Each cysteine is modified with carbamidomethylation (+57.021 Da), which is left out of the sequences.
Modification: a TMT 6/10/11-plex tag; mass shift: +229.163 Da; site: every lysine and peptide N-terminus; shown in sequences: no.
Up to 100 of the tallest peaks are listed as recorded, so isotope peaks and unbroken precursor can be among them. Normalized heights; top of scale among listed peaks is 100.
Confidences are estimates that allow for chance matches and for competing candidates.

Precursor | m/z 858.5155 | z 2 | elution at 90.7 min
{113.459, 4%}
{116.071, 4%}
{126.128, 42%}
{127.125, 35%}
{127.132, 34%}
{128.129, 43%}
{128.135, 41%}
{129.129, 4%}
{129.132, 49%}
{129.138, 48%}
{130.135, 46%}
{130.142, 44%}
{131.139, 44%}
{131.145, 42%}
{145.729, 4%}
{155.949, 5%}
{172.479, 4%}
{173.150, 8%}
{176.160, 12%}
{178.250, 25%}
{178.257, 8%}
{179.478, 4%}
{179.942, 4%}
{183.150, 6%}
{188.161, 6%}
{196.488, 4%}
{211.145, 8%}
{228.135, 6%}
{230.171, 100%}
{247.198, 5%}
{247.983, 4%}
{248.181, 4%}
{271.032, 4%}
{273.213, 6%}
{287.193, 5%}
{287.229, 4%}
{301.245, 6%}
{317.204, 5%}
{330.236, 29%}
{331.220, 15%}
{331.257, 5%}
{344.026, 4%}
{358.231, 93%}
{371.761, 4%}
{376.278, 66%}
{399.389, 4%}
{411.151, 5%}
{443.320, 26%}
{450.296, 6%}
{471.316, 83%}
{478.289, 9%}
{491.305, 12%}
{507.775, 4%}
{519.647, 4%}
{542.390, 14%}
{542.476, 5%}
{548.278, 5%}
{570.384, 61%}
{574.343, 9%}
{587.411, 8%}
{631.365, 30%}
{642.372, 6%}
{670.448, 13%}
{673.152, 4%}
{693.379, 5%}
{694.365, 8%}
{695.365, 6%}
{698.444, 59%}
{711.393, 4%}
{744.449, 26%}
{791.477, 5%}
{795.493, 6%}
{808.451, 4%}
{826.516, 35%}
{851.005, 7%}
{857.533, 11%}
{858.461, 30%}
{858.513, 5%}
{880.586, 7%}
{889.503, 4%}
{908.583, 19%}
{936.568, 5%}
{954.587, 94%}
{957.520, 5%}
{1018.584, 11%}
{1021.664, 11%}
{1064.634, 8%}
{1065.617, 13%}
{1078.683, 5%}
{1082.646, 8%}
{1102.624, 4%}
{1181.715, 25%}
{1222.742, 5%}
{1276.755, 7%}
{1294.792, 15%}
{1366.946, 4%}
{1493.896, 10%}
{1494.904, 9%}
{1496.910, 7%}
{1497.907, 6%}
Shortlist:
1. QIVQPLLGM[+15.9949]DK [secure]
Molecular formula: C71[13C]8H136N16[15N]2O21S
Monoisotopic mass: 1715.0057 Da
Mass error: +6.2 ppm
Source protein: Flagellar biosynthesis protein FlhA (flhA, B8FTQ1)
Species: Desulfitobacterium hafniense
Matched peaks: 126.13 reporter ion, 127.13 reporter ion, 127.13 reporter ion, 128.13 reporter ion, 128.14 reporter ion, 129.13 reporter ion, 129.13 reporter ion, 129.14 reporter ion, 130.14 reporter ion, 130.14 reporter ion, 131.14 reporter ion, 131.15 reporter ion, 230.17 tag ion, 330.24 a1, 358.23 b1, 376.28 y1, 443.32 a2, 471.32 b2, 491.31 y2, 542.39 a3, 570.38 b3, 574.34 y3-CH4SO, 631.37 y4-CH4SO, 670.45 a4, 698.44 b4, 744.45 y5-CH4SO, 795.49 b5, 808.45 y5, 826.52 precursor-CH4SO++, 857.53 y6-CH4SO, 858.51 precursor++, 880.59 a6, 908.58 b6, 954.59 y7-CH4SO, 1018.58 y7, 1021.66 b7, 1078.68 b8, 1082.65 y8-CH4SO, 1181.72 y9-CH4SO, 1276.76 b10-CH4SO, 1294.79 y10-CH4SO

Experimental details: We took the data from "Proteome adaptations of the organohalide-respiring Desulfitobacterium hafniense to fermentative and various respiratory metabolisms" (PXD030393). In terms of species, the sample is from Desulfitobacterium hafniense DCB-2. Enzyme: trypsin. The measurements used Orbitrap Fusion Lumos as the mass spectrometer and HCD for fragmentation.